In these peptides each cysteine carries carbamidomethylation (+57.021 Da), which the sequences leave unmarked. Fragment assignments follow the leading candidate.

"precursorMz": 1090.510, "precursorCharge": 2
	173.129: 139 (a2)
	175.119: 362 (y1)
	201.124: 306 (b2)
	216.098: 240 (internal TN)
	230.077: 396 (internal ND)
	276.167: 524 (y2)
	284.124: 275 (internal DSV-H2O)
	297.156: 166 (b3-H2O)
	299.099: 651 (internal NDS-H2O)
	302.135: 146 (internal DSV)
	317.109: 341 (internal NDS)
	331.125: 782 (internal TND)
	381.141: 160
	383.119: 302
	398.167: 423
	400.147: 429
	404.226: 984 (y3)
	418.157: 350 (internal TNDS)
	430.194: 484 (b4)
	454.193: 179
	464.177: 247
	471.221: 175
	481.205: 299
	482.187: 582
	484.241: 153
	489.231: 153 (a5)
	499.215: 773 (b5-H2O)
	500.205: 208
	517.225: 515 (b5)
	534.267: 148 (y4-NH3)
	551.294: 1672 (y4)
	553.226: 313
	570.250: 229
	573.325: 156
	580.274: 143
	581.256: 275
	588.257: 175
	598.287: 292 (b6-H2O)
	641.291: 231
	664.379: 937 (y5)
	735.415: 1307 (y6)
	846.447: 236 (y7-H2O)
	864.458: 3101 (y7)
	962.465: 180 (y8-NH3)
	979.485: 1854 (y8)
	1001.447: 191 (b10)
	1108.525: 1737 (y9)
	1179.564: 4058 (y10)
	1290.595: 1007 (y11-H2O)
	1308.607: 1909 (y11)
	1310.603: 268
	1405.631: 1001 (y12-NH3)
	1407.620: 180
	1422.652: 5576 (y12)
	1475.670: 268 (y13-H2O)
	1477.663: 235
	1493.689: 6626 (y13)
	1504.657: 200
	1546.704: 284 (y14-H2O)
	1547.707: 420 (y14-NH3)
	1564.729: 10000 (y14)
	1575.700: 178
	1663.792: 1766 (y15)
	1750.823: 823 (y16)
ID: VTNDSVAANEAEDEALFQTR
P(correct): 0.99
Calculated mass: 2179.0029 Da; Share of listed intensity explained: 90%; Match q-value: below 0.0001

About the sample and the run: The sample: organism: Treponema phagedenis; material: cell pellet. Peptides were produced with trypsin as the protease. Spectra from Q Exactive.